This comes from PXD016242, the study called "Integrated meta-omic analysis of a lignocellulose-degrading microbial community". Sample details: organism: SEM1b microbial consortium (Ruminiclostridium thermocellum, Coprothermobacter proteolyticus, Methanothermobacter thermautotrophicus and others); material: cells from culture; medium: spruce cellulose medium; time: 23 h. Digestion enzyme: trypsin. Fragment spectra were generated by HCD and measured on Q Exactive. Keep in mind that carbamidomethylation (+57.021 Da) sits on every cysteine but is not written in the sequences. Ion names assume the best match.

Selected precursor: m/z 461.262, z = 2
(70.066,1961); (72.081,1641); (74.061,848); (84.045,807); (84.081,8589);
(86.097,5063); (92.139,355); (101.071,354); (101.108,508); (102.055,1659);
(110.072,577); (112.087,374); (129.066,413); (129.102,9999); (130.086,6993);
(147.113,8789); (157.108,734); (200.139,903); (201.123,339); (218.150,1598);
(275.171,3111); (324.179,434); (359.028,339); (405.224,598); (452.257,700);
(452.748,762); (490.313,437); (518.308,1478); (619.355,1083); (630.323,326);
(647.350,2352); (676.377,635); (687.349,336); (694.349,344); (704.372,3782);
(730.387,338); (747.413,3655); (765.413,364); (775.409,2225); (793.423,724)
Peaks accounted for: 147.113 is y1 | 218.150 is y2 | 275.171 is y3 | 765.413 is y7 | 405.224 is b3 | 518.308 is b4 | 647.350 is b5 | 324.179 is b5 2+ | 704.372 is b6 | 775.409 is b7 | 129.102 is y1-H2O | 130.086 is y1-NH3 | 200.139 is y2-H2O | 201.123 is y2-NH3 | 630.323 is b5-NH3 | 687.349 is b6-NH3 | 490.313 is a4 | 619.355 is a5 | 676.377 is a6 | 747.413 is a7 | 452.257 is prec-H2O 2+ | 452.748 is prec-NH3 2+ | 101.071 is int GA-CO | 129.066 is int GA | 74.061 is immonium T | 84.045 is immonium E-H2O | 84.081 is immonium K-NH3 | 86.097 is immonium L/I | 101.108 is immonium K | 102.055 is immonium E | 112.087 is immonium R-NH3
Shortlist:
  RFTLEGAK | confident, 99%
Elemental formula: C41H68N12O12
Calculated monoisotopic mass: 920.5080 Da
Species: Tepidanaerobacter acetatoxydans
Neutral mass: 920.509 Da
Order taken from the database: F2-T3